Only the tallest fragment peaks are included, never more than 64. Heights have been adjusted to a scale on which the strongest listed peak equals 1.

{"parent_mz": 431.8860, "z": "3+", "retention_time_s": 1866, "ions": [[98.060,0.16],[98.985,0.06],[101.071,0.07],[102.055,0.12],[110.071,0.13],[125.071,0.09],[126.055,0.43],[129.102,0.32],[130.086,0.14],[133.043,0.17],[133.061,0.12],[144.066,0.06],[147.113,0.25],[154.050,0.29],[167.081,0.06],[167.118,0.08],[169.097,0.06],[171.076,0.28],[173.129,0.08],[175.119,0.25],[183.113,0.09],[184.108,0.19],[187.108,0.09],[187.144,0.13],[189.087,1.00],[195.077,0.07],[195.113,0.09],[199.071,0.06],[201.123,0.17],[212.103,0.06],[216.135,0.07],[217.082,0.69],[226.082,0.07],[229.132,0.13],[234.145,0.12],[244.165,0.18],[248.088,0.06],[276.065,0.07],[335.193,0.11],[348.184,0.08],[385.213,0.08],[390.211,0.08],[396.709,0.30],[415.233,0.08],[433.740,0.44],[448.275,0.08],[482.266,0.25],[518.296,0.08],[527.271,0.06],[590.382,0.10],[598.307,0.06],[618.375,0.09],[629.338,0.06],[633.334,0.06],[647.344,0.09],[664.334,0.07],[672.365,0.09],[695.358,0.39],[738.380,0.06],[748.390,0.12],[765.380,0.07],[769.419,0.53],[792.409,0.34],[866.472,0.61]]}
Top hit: SENPPPSHLTSK, 99%
Precursor error: +0.1 ppm
Explained intensity: 52%
Bond coverage: 9 of 11
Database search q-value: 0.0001
From protein: G protein-regulated inducer of neurite outgrowth 3 (Gprin3, Q8BWS5)
Residues: 253-264
Observed mass: 1292.636 Da
Order not fixed by the main ion series: S1-E2, S7-H8
Peak annotations: immonium E = 102.06, immonium H = 110.07, y1-H2O+ = 129.10, y1-NH3+ = 130.09, y1+ = 147.11, internal PP-CO = 167.12, internal NP-CO = 184.11, a2+ = 189.09, internal PP = 195.11, b2-H2O+ = 199.07, internal NP = 212.10, y2-H2O+ = 216.14, b2+ = 217.08, y2+ = 234.15, y3+ = 335.19, y7++ = 385.21, y8++ = 433.74, y4+ = 448.28, y9++ = 482.27, internal PPPSHL = 629.34, internal PPSHLT = 633.33, y6+ = 672.37, y7+ = 769.42, y8+ = 866.47

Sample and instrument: Species sampled: Mus musculus. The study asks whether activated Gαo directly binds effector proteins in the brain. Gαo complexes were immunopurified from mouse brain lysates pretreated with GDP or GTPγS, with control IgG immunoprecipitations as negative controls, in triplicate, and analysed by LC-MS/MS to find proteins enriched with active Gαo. Protease: trypsin. The measurements used Q Exactive Plus as the mass spectrometer and HCD for fragmentation.